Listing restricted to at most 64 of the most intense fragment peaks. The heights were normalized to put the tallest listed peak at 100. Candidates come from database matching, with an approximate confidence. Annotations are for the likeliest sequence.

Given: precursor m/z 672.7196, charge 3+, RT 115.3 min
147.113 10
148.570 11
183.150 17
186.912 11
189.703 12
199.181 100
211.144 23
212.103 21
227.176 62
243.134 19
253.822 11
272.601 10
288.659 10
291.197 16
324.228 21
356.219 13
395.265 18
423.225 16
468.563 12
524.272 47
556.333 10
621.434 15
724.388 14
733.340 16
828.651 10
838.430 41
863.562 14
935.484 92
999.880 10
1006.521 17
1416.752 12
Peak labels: 199.181 -> a2, 935.484 -> y8, 227.176 -> b2, 524.272 -> y4, 838.430 -> y7, 211.144 -> PL internal, 324.228 -> PLL internal, 212.103 -> PN internal, 243.134 -> LE internal, 395.265 -> PLLA internal, 183.150 -> PL-CO internal, 1006.521 -> y9, 423.225 -> y3, 863.562 -> b8, 724.388 -> y6, 356.219 -> LLE internal, 147.113 -> y1
Possible identities:
1. LLLEPLLAFAPNSLTFEK (0.99)
Modifications: none
Chemical formula: C97H154N20O26
Error: +1.3 ppm
Cleavages seen: 9 of 17
Neutral mass: 2015.137 Da
Stretches of unproven order: L3-A8, S13-L14, F16-E17

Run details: Enzyme: trypsin. The instrument was Q Exactive.